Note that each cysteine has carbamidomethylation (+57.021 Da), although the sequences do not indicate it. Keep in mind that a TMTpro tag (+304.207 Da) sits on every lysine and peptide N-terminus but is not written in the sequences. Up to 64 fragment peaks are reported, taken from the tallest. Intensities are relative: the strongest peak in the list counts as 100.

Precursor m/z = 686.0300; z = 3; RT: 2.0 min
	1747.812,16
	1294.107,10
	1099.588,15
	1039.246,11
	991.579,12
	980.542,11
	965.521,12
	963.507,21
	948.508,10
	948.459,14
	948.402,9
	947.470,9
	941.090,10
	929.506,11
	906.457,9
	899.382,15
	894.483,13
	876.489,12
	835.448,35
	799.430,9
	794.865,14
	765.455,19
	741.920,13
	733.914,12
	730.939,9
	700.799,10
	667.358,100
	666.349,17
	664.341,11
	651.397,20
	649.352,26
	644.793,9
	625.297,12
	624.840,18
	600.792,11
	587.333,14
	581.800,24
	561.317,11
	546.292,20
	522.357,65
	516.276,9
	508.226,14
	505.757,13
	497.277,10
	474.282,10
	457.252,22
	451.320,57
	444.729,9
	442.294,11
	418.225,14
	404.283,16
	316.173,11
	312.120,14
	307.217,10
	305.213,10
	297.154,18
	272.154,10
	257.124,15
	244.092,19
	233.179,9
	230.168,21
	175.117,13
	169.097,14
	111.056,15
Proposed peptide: STSSPAQQAENEAK
Confidence in the match: 0.99
Modifications: only the fixed ones
Share of listed intensity explained: 37%
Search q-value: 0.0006
Measured neutral mass: 2055.068 Da
Cleavage: one end was not made by the enzyme
Peak assignments:
- PAQ internal, 297.154
- whole tag, 305.213
- y1, 451.320
- y2, 522.357
- PAQQAE internal, 625.297
- b4-H2O, 649.352
- y3, 651.397
- b4, 667.358
- b6, 835.448
- y5, 894.483
- b7, 963.507
- y6, 965.521

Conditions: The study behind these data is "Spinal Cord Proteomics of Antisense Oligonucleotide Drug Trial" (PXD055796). The sample was obtained from Homo sapiens. Sample details: run type: fraction series; material: spinal cord tissue; extract: high-pH reversed-phase peptide fraction; fraction: 54. Enzyme used for proteolysis: trypsin. The instrument was Orbitrap Astral, and the fragmentation method was HCD.